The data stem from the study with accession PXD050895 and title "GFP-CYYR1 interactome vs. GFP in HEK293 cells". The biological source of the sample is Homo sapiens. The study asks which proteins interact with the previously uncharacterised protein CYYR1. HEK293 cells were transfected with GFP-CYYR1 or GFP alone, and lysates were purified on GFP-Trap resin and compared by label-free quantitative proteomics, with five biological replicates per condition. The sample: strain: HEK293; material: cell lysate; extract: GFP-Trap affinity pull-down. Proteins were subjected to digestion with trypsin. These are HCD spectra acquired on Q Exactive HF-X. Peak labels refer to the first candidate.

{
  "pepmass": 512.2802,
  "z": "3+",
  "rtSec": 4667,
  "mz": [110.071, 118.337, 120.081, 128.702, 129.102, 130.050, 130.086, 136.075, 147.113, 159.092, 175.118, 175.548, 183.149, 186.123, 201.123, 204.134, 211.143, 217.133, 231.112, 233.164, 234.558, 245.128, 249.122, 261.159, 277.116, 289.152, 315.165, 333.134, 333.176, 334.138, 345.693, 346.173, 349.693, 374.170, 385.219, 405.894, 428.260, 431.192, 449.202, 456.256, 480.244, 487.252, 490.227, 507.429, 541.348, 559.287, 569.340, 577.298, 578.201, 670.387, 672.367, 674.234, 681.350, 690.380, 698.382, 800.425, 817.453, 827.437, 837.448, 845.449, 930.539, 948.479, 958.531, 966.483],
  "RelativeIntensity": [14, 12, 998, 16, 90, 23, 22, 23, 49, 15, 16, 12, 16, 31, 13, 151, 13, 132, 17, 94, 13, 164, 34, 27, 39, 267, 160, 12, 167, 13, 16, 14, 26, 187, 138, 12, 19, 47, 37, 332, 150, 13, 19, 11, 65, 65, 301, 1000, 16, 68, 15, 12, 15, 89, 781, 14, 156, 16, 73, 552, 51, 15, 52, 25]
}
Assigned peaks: 147.113 is y1, 204.134 is y2, 333.176 is y3, 480.244 is y4, 577.298 is y5, 289.152 is y5++, 690.380 is y6, 345.693 is y6++, 837.448 is y7, 966.483 is y8, 385.219 is b3, 456.256 is b4, 569.340 is b5, 698.382 is b6, 349.693 is b6++, 845.449 is b7, 958.531 is b8, 129.102 is y1-H2O, 130.086 is y1-NH3, 186.123 is y2-H2O, 315.165 is y3-H2O, 559.287 is y5-H2O, 672.367 is y6-H2O, 948.479 is y8-H2O, 681.350 is b6-NH3, 827.437 is b7-H2O, 428.260 is a4, 541.348 is a5, 670.387 is a6, 817.453 is a7, 930.539 is a8, 183.149 is LP-CO internal, 211.143 is LP internal, 217.133 is PF-CO internal, 233.164 is FL-CO internal, 245.128 is PF internal, 249.122 is EF-CO internal, 261.159 is FL internal, 277.116 is EF internal, 334.138 is FEG internal, 374.170 is PFE internal, 431.192 is PFEG internal, 487.252 is EFLP internal, 120.081 is imm(F)
Assignment: RIDALEFLPFEGK (0.99)
PTMs: none; Formula: C72H111N17O20; Intensity explained: 95%; Bond coverage: 10 of 12; Protein match: tRNA (guanine(10)-N(2))-methyltransferase TRMT11 (TRMT11, Q7Z4G4); Location: 127-139; Observed mass: 1533.819 Da; Residues whose order the peaks leave open: R1-D3